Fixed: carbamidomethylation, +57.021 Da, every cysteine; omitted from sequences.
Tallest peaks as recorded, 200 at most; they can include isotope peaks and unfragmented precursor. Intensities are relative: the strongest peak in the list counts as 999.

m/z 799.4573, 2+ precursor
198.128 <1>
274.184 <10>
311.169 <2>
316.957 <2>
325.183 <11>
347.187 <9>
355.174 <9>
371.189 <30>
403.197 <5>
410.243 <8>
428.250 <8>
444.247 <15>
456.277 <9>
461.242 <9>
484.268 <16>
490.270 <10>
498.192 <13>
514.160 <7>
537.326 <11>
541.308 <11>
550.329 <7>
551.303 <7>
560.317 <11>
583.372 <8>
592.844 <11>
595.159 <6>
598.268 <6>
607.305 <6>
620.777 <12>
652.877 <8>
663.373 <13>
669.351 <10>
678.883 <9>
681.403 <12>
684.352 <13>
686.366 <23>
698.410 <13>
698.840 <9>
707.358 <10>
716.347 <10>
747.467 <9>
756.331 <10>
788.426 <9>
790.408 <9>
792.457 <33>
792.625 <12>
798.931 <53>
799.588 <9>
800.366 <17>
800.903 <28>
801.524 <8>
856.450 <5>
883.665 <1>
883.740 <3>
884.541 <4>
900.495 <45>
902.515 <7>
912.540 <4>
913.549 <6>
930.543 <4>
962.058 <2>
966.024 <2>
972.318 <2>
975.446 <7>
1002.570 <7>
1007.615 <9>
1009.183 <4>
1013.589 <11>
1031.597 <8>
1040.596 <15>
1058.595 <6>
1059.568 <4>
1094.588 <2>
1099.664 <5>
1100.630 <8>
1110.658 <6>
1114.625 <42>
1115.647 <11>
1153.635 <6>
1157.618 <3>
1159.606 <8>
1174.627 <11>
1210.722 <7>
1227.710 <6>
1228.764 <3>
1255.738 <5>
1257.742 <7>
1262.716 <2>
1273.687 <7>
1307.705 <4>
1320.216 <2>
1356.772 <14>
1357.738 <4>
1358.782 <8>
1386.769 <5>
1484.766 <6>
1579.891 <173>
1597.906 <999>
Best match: QLELTLK[hydroxyisobutyryl]QFHVR (tentative, 40%); else anything else (tentative, 60%)
Neutral mass: 1596.900 Da
Ions assigned:
274.184: y2
686.366: y5
900.495: y6
1013.589: y7
1114.625: y8
1227.710: y9
1356.772: y10
678.883: y10^2
371.189: b3
484.268: b4
698.410: b6
912.540: b7
1040.596: b8
669.351: y5-17
1307.705: b10-17
456.277: a4
884.541: a7

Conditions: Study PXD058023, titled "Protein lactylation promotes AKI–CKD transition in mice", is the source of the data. The sample material stems from Mus musculus. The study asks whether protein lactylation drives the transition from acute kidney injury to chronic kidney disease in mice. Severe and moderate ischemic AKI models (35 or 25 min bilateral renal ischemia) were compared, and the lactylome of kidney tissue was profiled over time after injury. Sample details: material: kidney. The proteins had been digested by trypsin. The mass spectrometer was timsTOF Pro. Charge deconvolution was applied to those fragments whose charge was readable.